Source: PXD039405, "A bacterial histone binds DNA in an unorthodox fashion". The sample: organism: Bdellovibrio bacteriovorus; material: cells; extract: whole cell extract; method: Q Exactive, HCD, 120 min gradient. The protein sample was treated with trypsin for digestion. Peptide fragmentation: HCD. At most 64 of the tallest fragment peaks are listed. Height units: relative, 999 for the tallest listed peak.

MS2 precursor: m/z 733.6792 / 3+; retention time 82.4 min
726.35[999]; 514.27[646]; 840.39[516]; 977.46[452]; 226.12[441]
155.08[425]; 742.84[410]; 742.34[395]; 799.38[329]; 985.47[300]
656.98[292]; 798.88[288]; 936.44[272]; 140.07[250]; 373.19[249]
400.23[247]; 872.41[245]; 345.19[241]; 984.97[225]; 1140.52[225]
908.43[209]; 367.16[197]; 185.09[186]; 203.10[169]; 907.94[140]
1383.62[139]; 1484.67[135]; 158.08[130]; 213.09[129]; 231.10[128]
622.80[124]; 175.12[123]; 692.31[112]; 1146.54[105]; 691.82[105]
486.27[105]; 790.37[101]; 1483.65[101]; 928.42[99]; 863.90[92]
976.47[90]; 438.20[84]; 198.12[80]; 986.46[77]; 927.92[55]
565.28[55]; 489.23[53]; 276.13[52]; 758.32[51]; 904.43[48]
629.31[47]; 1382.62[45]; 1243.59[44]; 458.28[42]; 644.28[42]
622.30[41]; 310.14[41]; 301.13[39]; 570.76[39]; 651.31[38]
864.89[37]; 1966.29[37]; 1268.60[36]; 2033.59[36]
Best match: ETPGAFLTNQYHNPDNPQR, very high
Modified residues: none; Chemical formula: C95H139N29O32; Calculated monoisotopic mass: 2198.0141 Da; Cleavages seen: 15 of 18; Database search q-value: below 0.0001; Organism: Bdellovibrio bacteriovorus; Observed mass: 2198.016 Da; Order not shown by the fragments: E1-T2, N9-Q10, P17-Q18
What each peak is: 155.08 [internal PG]; 175.12 [y1]; 198.12 [internal PQ-CO]; 203.10 [a2]; 213.09 [b2-H2O]; 226.12 [internal PQ]; 231.10 [b2]; 276.13 [internal GAF]; 301.13 [internal YH]; 310.14 [b3-H2O]; 367.16 [b4-H2O]; 373.19 [internal PGAF]; 400.23 [y3]; 438.20 [b5-H2O]; 486.27 [internal PGAFL]; 489.23 [y8 2+]; 514.27 [y4]; 570.76 [y9 2+]; 629.31 [y5]; 656.98 [y17 3+]; 691.82 [y11 2+]; 726.35 [y6]; 742.34 [y12 2+]; 742.84 [y12 2+ 13C]; 790.37 [y13-NH3 2+]; 798.88 [y13 2+]; 799.38 [y13 2+ 13C]; 840.39 [y7]; 863.90 [y14-NH3 2+]; 872.41 [y14 2+]; 907.94 [y15 2+]; 908.43 [y15 2+ 13C]; 927.92 [y16-NH3 2+]; 928.42 [y16-NH3 2+ 13C]; 936.44 [y16 2+]; 977.46 [y8]; 984.97 [y17 2+]; 985.47 [y17 2+ 13C]; 1140.52 [y9]; 1382.62 [y11]; 1483.65 [y12]; 1484.67 [y12 13C]